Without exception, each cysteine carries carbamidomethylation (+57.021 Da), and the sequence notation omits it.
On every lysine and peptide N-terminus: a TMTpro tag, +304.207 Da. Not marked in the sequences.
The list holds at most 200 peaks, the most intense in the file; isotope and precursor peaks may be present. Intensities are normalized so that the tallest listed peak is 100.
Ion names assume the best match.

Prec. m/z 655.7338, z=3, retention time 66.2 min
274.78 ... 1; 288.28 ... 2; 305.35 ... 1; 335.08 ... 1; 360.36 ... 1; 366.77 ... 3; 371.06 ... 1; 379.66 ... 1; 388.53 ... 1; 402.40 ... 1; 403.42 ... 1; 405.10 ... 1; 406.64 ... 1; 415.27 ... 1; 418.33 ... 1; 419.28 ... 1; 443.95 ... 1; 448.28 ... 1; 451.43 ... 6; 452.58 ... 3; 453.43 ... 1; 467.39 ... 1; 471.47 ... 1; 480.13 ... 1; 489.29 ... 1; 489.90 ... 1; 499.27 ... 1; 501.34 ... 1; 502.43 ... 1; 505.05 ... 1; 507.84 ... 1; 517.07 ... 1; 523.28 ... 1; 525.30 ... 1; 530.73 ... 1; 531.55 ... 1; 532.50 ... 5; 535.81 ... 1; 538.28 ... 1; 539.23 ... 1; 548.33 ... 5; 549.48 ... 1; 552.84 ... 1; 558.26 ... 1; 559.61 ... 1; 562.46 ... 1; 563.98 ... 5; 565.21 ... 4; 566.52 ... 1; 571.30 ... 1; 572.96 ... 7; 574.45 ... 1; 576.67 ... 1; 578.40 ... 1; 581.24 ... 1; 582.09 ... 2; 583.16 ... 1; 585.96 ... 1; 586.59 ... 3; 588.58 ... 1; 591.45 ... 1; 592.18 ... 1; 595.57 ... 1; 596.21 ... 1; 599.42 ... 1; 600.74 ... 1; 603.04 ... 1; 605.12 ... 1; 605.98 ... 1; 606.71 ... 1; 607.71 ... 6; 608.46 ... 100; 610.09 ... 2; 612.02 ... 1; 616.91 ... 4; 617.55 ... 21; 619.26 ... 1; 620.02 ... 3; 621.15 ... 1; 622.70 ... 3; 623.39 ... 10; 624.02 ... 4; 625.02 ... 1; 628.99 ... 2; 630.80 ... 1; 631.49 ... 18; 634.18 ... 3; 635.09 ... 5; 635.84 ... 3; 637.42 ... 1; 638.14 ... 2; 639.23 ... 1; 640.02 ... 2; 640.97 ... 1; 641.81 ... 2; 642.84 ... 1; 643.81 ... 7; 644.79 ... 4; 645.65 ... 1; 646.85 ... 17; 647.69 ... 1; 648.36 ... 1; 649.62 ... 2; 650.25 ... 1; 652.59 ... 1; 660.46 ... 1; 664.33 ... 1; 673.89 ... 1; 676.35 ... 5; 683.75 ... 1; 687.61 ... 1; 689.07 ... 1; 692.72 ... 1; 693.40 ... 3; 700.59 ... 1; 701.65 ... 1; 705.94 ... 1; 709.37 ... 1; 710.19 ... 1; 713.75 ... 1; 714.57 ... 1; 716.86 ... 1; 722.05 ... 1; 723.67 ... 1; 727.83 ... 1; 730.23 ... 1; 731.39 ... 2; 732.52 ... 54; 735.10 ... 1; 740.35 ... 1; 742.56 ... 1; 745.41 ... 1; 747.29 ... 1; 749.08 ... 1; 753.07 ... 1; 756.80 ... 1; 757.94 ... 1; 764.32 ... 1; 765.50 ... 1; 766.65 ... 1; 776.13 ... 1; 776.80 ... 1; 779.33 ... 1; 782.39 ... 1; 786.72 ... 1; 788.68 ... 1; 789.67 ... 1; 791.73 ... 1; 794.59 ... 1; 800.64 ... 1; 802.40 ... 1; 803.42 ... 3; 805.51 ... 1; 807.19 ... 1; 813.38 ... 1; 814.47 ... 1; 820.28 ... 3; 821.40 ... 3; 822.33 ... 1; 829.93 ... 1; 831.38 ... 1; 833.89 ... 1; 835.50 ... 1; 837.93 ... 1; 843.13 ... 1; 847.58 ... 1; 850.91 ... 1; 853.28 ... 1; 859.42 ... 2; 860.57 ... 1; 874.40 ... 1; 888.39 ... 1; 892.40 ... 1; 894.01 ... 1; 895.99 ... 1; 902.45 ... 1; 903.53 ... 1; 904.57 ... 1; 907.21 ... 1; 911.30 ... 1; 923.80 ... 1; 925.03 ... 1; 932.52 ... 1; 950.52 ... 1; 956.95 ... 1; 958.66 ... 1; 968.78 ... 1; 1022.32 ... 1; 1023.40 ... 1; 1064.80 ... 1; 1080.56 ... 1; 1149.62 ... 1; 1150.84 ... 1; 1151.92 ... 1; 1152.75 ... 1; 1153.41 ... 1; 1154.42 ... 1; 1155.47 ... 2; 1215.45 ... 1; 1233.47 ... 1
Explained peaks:
y4++	366.77
y1+	451.43
y2+	548.33
y2+ iso1	549.48
b9-H2O++	572.96
b10-H2O++	608.46
b10++	617.55
y11-H2O++	693.40
y4+	732.52
y5+	803.42
Candidate peptides: {"AVSTVVVTTAPSPK": "99%"}
Molecular formula: C76[13C]14H155N17[15N]4O26
Cleavages seen: 4 of 13
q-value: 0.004
Source protein: Nuclear factor related to kappa-B-binding protein (NFRKB, Q6P4R8)
Residues: 1280-1293
Precursor neutral mass: 1964.180 Da

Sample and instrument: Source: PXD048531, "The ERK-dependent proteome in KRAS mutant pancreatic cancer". The sample under study is from Homo sapiens. The sample: material: cultured cells; health: pancreatic ductal adenocarcinoma (KRAS mutant); extract: total peptides (global proteome); multiplexed conditions: SCH772984 1 uM vs vehicle (DMSO), 1 h and 24 h; fraction: 15. Protein cleavage by trypsin. Instrument used: Orbitrap Fusion Lumos. Fragmentation used: CID. The fragment scans are low resolution (about ±0.5 m/z).